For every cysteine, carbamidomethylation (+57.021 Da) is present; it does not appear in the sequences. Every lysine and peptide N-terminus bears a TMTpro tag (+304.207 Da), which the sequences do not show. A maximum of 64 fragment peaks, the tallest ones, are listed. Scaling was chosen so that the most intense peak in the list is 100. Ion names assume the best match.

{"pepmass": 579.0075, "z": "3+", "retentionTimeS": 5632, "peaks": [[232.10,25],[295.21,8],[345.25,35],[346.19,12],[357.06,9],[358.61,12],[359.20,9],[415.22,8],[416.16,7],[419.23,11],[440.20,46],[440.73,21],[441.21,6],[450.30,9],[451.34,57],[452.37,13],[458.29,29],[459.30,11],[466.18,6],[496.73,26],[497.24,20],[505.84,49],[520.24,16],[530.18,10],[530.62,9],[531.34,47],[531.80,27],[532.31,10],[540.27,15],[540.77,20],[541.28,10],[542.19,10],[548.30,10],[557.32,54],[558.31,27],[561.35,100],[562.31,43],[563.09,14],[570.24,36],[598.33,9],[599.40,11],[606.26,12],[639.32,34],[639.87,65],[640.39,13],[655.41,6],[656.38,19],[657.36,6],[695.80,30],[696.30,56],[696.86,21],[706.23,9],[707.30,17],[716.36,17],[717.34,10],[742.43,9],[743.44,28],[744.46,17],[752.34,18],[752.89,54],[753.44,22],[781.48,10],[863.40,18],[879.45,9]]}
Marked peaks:
232.10 y2 +GR
345.25 y3 +L
458.29 y4 +L
557.32 y5 +V
656.38 y6 +V
743.44 y7 +S
548.30 b2 +EN
716.36 b4 +PA
879.45 b5 +Y
496.73 b6^2 +L
540.77 b7^2 +S
639.32 b9^2 +VV
696.30 b10^2 +L
752.89 b11^2 +L
520.24 a2
440.20 y4-18 or b5^2
531.34 b7-18^2 or b2-17
459.30 y4+i
657.36 y6+i
717.34 b4+i
744.46 y7+i
What it could be:
#1 ENPAYLSVVLLGR, probability 0.99
Bonds covered: 9 of 12; Organism: Streptomyces formicae; Neutral mass: 1734.001 Da; Order not fixed by the main ion series: E1-N2, P3-A4, G12-R13

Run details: Derived from Streptomyces formicae. enzyme=trypsin. Acquisition details: instrument Orbitrap Eclipse, fragmentation CID. Fragments were measured at unit resolution, so match them within 0.5 m/z.